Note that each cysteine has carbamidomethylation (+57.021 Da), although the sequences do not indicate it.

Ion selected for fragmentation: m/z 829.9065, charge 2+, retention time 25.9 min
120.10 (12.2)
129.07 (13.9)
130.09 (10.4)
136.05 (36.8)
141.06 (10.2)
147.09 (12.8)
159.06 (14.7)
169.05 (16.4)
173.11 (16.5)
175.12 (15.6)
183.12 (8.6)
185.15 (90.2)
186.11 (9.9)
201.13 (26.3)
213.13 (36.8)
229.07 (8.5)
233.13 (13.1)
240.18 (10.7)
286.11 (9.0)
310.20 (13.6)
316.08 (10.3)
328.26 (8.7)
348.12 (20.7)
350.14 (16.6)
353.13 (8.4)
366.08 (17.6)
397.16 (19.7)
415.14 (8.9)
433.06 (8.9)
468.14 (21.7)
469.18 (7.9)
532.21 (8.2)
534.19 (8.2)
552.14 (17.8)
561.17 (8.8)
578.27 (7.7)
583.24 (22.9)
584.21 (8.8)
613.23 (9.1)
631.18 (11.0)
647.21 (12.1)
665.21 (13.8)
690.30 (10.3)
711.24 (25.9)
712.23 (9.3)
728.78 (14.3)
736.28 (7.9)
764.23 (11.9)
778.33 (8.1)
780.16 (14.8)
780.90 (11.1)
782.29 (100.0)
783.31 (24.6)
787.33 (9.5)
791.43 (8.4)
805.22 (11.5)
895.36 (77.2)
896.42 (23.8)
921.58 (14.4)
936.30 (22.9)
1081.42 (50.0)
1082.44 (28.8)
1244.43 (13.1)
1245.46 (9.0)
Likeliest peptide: VLN(deam)SYWIAQDASYK (0.99)
PTMs: deamidation on N3 | Matched intensity: 60% | From protein: Large ribosomal subunit protein eL15 (RpL15, O17445) | Location: 115-128 | Observed mass: 1657.798 Da | Residues whose order the peaks leave open: V1-L2, A11-Y13
Fragment ions: [(129.07, "y1-H2O"), (136.05, "imm. Y"), (147.09, "y1"), (159.06, "imm. W"), (185.15, "a2"), (213.13, "b2"), (310.20, "y2 or b3-H2O"), (328.26, "b3"), (397.16, "y3 or b4-H2O"), (415.14, "b4"), (468.14, "y4"), (469.18, "y4 M+1"), (561.17, "b5-NH3"), (578.27, "b5"), (583.24, "y5"), (584.21, "y5 M+1"), (711.24, "y6"), (712.23, "y6 M+1"), (736.28, "a6"), (764.23, "b6"), (782.29, "y7"), (783.31, "y7 M+1"), (895.36, "y8"), (896.42, "y8 M+1"), (1081.42, "y9"), (1082.44, "y9 M+1"), (1244.43, "y10 or b11-H2O")]

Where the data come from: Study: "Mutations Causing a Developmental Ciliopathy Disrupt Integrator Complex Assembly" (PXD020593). The study's record names Drosophila melanogaster and Homo sapiens. Conditions of this sample: strain: S2. The peptides come from proteins digested with trypsin. The measurements were made on Orbitrap Fusion. Expect fragment mass errors of up to 0.5 m/z.